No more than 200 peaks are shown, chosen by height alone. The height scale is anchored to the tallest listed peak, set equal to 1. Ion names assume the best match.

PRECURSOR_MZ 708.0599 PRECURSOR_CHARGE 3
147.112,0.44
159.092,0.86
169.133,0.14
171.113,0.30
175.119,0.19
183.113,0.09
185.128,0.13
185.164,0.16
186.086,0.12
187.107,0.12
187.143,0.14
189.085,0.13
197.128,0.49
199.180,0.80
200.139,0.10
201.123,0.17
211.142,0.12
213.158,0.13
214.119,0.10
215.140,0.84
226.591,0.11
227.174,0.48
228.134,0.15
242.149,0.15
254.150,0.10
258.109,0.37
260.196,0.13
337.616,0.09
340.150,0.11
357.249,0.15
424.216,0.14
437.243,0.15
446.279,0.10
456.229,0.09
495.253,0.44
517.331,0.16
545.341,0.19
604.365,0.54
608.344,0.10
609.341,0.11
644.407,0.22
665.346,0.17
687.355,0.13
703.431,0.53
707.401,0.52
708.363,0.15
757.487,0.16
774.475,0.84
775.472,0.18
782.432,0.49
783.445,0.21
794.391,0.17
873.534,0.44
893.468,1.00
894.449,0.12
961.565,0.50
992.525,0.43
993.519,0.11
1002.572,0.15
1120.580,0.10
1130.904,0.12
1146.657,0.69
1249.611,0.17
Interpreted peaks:
| m/z | ion |
|---|---|
| 147.112 | y1 |
| 169.133 | a2 |
| 197.128 | b2 |
| 260.196 | y2 |
| 517.331 | y5 |
| 604.365 | y6 |
| 665.346 | b6 |
| 703.431 | y7 |
| 774.475 | y8 |
| 775.472 | y8 isotope |
| 873.534 | y9 |
| 893.468 | b8 |
| 992.525 | b9 |
| 993.519 | b9 isotope |
| 1002.572 | y10 |
| 1120.580 | b10 |
| 1249.611 | b11 |
Sequence: VPPLEELDVQEVAVSSAVLK
Probability correct: 99%
Order not fixed by the main ion series: V1-P2, P3-E6, L7-D8, S16-V18

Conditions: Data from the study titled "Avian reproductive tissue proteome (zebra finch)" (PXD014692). Biological source: Taeniopygia guttata. Conditions of this sample: run type: fraction series; extract: RIPA buffer protein extract, SDS-PAGE in-gel tryptic digest. Enzymatic digestion was performed using trypsin. Fragment spectra were generated by HCD and measured on Q Exactive.